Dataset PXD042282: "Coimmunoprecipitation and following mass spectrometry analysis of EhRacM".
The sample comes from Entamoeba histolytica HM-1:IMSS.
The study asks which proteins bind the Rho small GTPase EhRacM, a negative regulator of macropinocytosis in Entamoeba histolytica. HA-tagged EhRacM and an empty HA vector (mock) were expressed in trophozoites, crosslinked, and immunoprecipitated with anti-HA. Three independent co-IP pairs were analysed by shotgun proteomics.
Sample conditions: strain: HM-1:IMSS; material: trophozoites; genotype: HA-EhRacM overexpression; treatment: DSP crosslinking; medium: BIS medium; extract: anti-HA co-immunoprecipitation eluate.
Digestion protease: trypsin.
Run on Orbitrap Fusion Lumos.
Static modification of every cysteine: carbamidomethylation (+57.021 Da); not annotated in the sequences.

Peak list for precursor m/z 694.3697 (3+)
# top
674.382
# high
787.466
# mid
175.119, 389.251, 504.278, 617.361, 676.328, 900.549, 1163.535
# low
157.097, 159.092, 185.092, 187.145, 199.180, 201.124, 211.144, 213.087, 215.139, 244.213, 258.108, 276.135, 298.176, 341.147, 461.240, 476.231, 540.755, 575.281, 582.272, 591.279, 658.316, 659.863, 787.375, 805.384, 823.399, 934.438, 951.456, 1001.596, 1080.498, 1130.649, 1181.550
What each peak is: 175.119 [y1] | 389.251 [y3] | 504.278 [y4] | 617.361 [y5] | 674.382 [y6] | 787.466 [y7] | 900.549 [y8] | 1001.596 [y9] | 1130.649 [y10] | 185.092 [b2] | 298.176 [b3] | 461.240 [b4] | 575.281 [b5] | 676.328 [b6] | 823.399 [b7] | 951.456 [b8] | 1080.498 [b9] | 1181.550 [b10] | 658.316 [b6-18] | 805.384 [b7-18] | 934.438 [b8-17] | 1163.535 [b10-18] | 157.097 [a2] | 187.145 [int TL-28] | 211.144 [int PL] | 215.139 [int TL] | 258.108 [int QE] | 276.135 [int FQ]
Plausible peptides:
1. SPLYNTFQETLLGLDTIR (99%)
Mods: none; Elemental formula: C94H149N23O30; Calculated mass: 2080.0841 Da; Mass error: +1.5 ppm; Share of listed intensity explained: 88%; Bond coverage: 15 of 17; Source protein: Multidrug resistance protein, putative (EHI_100320, C4M0V2); Protein's organism: Entamoeba histolytica; Precursor neutral mass: 2080.087 Da; Stretches of unproven order: S1-P2, T16-I17